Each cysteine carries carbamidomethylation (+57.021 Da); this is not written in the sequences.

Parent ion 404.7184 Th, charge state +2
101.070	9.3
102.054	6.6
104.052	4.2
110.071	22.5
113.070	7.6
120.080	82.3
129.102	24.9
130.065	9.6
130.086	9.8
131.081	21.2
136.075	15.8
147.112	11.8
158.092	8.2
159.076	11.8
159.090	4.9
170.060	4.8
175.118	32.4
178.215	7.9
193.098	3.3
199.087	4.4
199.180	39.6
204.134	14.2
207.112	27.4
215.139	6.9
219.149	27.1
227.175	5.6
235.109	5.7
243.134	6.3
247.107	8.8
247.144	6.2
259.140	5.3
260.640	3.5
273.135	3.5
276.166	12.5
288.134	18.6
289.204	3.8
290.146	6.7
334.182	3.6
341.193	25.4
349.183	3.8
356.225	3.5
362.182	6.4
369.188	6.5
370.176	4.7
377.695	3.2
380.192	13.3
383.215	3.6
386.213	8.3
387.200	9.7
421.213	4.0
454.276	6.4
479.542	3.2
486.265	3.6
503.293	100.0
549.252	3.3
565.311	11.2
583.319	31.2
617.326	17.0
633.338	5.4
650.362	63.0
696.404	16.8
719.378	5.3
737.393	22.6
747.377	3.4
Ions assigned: 101.070 imm. Q, 120.080 imm. F, 131.081 a2, 158.092 y1-17, 159.076 b2, 175.118 y1, 207.112 int. SF-28, 219.149 int. FV-28, 235.109 int. SF, 247.144 int. FV, 259.140 y2-17, 276.166 y2, 288.134 b3-18, 386.213 y3-18, 387.200 b4-18, 486.265 y4-17, 503.293 y4, 633.338 y5-17, 650.362 y5, 719.378 y6-18, 737.393 y6
Leading candidate: ASFVQTR, probability 99%
PTMs: none | Elemental formula: C35H57N11O11 | Intensity explained: 54% | Species: Homo sapiens | Stretches of unproven order: V4-Q5
Apparently also in the isolation window: LIEIHGK [z=2] - 147.112 y1, 204.134 y2, 227.175 b2, 341.193 y3, 454.276 y4, 583.319 y5, 696.404 y6

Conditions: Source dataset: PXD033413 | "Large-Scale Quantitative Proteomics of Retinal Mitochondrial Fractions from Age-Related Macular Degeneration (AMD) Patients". Sample species: Homo sapiens. The sample: material: retinal pigment epithelium, organelle-enriched fraction; clinical group: early AMD (Minnesota Grading System stage 2). Proteins were subjected to digestion with trypsin. Tandem mass spectra were obtained on Orbitrap Fusion Lumos.